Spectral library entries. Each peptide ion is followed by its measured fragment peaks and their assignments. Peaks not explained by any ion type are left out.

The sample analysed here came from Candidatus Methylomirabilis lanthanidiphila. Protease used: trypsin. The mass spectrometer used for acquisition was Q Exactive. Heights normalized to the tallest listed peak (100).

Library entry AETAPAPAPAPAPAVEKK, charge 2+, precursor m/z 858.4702
-----
129.102 : 27 <y1-H2O+>
130.086 : 14 <y1-NH3+>
147.113 : 20 <y1+>
173.092 : 12 <a2+>
201.088 : 19 <b2+>
240.135 : 19 <APA internal>
266.150 : 10 <PAP internal>
275.209 : 6 <y2+>
284.124 : 45 <b3-H2O+>
302.136 : 24 <b3+>
337.186 : 30 <APAP internal>
355.160 : 27 <b4-H2O+>
504.299 : 8 <y10++>
505.279 : 7 <PAPAPA internal>
523.254 : 9 <b6-H2O+>
671.417 : 19 <y6+>
839.499 : 47 <y8+>
1007.589 : 54 <y10+>
1175.676 : 100 <y12+>
1343.767 : 38 <y14+>
-----
Reliability: very strong, 99%